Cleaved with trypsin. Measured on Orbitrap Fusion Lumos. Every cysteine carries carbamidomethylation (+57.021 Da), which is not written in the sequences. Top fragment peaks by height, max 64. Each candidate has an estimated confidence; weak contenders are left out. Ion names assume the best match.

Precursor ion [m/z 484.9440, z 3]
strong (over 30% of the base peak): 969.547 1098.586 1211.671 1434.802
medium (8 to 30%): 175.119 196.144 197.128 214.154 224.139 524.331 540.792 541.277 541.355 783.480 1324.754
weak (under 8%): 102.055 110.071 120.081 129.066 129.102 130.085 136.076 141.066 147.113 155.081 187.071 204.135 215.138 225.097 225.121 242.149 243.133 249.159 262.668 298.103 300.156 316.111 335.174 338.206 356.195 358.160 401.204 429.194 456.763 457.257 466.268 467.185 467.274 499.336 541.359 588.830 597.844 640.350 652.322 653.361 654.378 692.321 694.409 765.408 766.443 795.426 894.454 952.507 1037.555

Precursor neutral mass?
1451.810 Da. Working: subtract the proton mass 1.00728 from the m/z, then multiply by 3.

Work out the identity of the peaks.
102.055,E immonium
175.119,y1
187.071,EG internal
214.154,a2
215.138,LE-CO internal
224.139,b2-H2O
225.121,b2-NH3
242.149,b2
243.133,LE internal
262.668,y4-NH3++
298.103,EGE-H2O internal
300.156,LEG internal
316.111,EGE internal
338.206,b3-NH3
429.194,LEGE internal
456.763,y7++
466.268,b4-H2O
524.331,y4-NH3
540.792,y9-H2O++
541.359,y4
652.322,b6-H2O
765.408,b7-H2O
783.480,y6
894.454,b8-H2O
969.547,y8
1098.586,y9
1211.671,y10
1324.754,y11

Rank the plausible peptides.
#1 QLLEGELEPLRR [0.99]

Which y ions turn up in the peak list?
y1, y4, y6, y7, y8, y9, y10 and y11.

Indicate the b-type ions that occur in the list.
b2.